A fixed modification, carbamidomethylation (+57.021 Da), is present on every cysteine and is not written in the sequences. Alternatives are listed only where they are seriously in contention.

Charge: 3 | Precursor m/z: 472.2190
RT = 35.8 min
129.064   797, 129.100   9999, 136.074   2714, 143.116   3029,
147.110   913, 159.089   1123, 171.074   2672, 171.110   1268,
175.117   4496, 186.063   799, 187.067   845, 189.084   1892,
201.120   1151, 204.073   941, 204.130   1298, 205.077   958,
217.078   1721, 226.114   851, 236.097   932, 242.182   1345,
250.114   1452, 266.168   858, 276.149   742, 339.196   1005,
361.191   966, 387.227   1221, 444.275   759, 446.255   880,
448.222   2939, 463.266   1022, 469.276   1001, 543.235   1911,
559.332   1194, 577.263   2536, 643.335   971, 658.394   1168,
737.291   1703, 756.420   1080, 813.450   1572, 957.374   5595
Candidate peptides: {"TDLKGYCESWR": "confident, 99%"}
Mods: only the fixed ones; Chemical formula: C61H91N17O20S; Theoretical neutral mass: 1413.6347 Da; Error: +0.3 ppm; Share of listed intensity explained: 39%; Bonds covered: 8 of 10; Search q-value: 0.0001; Protein match: (thale cress) hypothetical protein (AXX17_At1g03340, A0A178WEF3); Residues: 49-59; Protein's organism: Arabidopsis thaliana; Neutral mass: 1413.635 Da
Assigned peaks: 136.074 = imm Y, 159.089 = imm W, 175.117 = y1, 189.084 = a2, 217.078 = b2, 361.191 = y2, 448.222 = y3, 543.235 = y8 2+, 577.263 = y4, 737.291 = y5, 957.374 = y7

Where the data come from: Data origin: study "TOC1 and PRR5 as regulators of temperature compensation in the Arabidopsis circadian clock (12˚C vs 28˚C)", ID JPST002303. Sample: Arabidopsis thaliana. The enzyme used for digestion was trypsin. The mass spectrometer used was Orbitrap Exploris 480, with HCD as the fragmentation method.